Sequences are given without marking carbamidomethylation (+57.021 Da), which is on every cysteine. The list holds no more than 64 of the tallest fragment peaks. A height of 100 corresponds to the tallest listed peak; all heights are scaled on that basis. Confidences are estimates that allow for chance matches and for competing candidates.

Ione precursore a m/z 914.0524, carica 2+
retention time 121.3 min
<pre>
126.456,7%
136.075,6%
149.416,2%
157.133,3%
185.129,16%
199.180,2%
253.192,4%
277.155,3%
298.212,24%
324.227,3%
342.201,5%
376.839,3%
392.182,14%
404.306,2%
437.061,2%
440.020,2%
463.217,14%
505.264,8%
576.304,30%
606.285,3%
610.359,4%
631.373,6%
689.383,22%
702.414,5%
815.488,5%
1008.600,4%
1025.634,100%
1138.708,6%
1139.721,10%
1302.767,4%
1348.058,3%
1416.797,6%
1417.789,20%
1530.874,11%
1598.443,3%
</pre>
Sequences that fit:
#1 LAIIDYIPLLASQLGVK (confidence 99%)
Modifications: none
Theoretical neutral mass: 1826.0917 Da
Precursor mass error: -0.8 ppm
Ions assigned:
ion	m/z
y10	1025.634
b3	298.212
b6	689.383
b2	185.129
internal-IDY	392.182
internal-IIDY	505.264
y11	1138.708
y13	1416.797
y6	631.373
imm(Y)	136.075
y7	702.414
internal-IID	342.201
y8	815.488
y10-NH3	1008.600
internal-YI	277.155
a2	157.133
internal-IPL	324.227

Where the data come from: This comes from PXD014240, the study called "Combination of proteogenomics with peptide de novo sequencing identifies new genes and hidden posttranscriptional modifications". The specimen is from Sordaria macrospora. Experimental condition: strain: R19027 (wild type); genotype: wild type; genome: PRJNA391581; material: mycelium; time: 7 days; medium: BMM liquid medium; method: trypsin digestion, pH 8. The protein sample was treated with trypsin for digestion.